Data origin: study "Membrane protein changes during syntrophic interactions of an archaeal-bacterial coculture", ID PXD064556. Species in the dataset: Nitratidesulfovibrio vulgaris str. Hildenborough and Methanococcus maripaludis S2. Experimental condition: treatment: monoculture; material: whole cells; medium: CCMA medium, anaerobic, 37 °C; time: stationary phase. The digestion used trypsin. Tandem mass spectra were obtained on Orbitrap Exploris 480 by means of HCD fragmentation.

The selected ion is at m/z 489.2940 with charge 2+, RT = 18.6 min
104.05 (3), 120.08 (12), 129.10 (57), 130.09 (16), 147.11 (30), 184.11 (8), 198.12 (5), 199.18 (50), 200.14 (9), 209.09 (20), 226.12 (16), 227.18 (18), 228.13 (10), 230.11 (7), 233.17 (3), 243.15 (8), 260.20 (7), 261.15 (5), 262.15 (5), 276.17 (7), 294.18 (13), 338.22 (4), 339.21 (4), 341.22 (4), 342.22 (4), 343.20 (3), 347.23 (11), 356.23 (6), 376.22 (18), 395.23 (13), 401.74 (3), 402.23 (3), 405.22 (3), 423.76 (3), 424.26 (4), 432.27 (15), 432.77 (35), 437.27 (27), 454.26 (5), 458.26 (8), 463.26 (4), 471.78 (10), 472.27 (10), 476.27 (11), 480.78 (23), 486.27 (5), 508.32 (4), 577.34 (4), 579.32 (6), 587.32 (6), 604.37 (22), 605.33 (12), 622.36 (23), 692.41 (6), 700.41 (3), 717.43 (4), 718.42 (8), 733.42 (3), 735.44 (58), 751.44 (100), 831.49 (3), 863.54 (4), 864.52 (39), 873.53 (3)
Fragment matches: {"147.11": "y1 +K", "294.18": "y2 +F", "395.23": "y3 +T", "508.32": "y4 +I", "622.36": "y5 +N", "735.44": "y6 +L", "863.54": "y7 +K", "432.27": "y7^2", "243.15": "b2 +NK", "356.23": "b3 +L", "831.49": "b7", "129.10": "y1-H2O", "130.09": "y1-NH3", "276.17": "y2-H2O", "605.33": "y5-NH3", "717.43": "y6-H2O", "718.42": "y6-NH3", "423.76": "y7-NH3^2", "226.12": "b2-NH3", "338.22": "b3-H2O", "339.21": "b3-NH3", "480.78": "precursor-NH3^2", "341.22": "internal-LNI", "120.08": "Imm-F"}
Putative peptide: NKLNITFK, 0.99
Molecular formula: C45H76N12O12 | Intensity explained: 41% | Backbone bonds with an ion: 7 of 7 | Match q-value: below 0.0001 | Protein's organism: Methanococcus maripaludis | Neutral mass: 976.573 Da
Likely also present: ILFKESIK (2+), giving b2 227.18, y2 260.20, y3 347.23, y4 476.27, y5 604.37, y6 751.44, y7 864.52